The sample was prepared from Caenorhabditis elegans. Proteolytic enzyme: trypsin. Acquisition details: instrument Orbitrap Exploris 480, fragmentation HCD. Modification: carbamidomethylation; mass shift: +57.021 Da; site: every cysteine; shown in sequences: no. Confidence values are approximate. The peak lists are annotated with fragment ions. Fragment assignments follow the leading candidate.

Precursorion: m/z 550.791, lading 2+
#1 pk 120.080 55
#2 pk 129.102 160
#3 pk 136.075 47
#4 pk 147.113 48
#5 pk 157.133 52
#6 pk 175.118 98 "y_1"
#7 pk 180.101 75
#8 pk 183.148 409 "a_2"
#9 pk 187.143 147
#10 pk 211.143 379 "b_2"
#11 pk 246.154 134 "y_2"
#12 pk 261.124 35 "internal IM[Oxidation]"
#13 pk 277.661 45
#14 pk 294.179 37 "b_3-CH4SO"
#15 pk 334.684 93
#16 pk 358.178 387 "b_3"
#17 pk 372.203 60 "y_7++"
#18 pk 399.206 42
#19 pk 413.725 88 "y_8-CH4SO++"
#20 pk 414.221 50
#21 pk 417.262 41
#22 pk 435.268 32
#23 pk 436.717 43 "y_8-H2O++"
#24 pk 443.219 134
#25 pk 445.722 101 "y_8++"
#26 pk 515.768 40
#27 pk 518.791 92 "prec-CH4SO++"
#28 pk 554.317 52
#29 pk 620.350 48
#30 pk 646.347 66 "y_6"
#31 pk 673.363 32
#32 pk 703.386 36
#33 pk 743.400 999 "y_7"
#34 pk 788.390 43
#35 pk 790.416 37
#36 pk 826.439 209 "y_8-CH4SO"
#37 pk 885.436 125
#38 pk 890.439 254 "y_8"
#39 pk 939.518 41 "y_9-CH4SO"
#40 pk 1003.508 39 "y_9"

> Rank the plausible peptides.
PIM[Oxidation]PGTLEAR 99%

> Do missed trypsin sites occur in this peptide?
The peptide contains none.